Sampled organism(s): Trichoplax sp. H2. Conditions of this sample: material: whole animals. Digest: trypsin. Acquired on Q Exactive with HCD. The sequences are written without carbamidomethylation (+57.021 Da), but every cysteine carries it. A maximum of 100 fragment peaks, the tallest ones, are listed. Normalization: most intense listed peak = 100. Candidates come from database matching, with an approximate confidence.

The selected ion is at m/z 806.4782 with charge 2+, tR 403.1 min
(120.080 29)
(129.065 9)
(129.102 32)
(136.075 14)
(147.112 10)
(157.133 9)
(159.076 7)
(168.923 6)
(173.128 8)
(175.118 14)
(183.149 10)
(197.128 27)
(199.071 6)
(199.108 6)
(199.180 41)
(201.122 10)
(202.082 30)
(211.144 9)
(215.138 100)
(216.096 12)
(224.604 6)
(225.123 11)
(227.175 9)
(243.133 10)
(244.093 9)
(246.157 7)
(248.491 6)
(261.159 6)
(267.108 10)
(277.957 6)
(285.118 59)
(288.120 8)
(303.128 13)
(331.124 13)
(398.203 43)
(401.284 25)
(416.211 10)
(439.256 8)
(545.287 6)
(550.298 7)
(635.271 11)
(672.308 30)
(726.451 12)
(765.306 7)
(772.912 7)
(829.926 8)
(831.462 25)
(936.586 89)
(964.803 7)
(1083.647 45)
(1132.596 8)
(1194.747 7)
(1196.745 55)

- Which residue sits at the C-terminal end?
  It is arginine (R).

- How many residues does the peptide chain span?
  14 residues long.

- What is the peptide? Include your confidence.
  NSTIIFPIPIDLIR
Reliability: high, 99%

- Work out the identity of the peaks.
  y_1 +R: 175.118
y_3 +LI: 401.284
y_6 +PID: 726.451
y_8 +PI: 936.586
y_9 +F: 1083.647
y_10 +I: 1196.745
b_2 +NS: 202.082
b_3 +T: 303.128
b_4 +I: 416.211
b_3-H2O: 285.118
b_4-H2O: 398.203
internal PI-CO: 183.149
internal TI-H2O: 197.128
internal II-CO: 199.180
internal PI: 211.144
internal TI: 215.138
internal II: 227.175
internal IF: 261.159
F immonium: 120.080

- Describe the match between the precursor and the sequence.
  Calc. m/z 806.4771, error +1.4 ppm.

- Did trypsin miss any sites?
  It has none.